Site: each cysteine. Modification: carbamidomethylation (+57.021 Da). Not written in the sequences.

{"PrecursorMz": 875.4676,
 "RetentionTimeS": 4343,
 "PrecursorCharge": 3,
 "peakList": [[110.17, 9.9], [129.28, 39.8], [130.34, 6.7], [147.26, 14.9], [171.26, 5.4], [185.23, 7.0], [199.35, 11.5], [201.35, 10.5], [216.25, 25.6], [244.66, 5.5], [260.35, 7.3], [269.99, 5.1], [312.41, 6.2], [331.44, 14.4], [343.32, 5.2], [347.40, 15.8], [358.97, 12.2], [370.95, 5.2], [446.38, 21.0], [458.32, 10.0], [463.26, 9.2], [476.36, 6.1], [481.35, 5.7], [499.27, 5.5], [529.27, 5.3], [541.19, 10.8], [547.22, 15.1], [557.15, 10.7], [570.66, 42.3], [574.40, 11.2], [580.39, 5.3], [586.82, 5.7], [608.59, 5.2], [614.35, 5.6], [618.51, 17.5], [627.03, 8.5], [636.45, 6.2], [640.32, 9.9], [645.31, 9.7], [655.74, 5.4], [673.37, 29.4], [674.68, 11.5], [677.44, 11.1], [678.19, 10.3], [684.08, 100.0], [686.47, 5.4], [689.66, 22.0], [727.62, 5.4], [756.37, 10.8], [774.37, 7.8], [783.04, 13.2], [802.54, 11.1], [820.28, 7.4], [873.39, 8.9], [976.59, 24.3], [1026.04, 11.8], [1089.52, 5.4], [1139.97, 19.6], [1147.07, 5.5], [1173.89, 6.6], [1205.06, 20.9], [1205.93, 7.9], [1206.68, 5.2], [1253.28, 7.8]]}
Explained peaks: 147.26 = y1 +K, 260.35 = y2 +L, 347.40 = y3 +S, 476.36 = y4 +E, 618.51 = y6 +AA, 689.66 = y7 +A, 802.54 = y8 +L, 570.66 = y11++ +HEA, 1026.04 = y21++, 684.08 = y21+++, 1205.06 = y24++ +DDQ, 216.25 = b2 +SK, 331.44 = b3 +D, 446.38 = b4 +D, 574.40 = b5 +Q, 673.37 = b6 +V, 774.37 = b7 +T, 686.47 = b14++, 129.28 = y1-H2O, 458.32 = y4-H2O, 199.35 = b2-NH3, 756.37 = b7-H2O, 1173.89 = b24-H2O++, 627.03 = y12++ or b13-H2O++, 677.44 = y13++ or b14-H2O++, 873.39 = b8 or y9, 110.17 = imm. H
Peptide call: SKDDQVTVIGAGVTLHEALAAAESLK via the M+1 peak
Certainty: 0.30
Runners-up: none close
Neutral mass: 2623.381 Da (M+1 peak)

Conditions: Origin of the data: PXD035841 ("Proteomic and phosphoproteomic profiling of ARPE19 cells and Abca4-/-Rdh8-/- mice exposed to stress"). Organisms in this study: Homo sapiens and Mus musculus. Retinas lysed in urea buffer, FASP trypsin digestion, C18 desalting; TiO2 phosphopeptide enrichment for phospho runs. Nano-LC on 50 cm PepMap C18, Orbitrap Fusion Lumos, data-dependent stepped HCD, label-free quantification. Recorded for this sample: genotype: Abca4-/-Rdh8-/- double knockout; material: retina. Digestion protease: trypsin. Peptides were fragmented with HCD and the spectra were recorded on Orbitrap Fusion Lumos. Expect fragment mass errors of up to 0.5 m/z.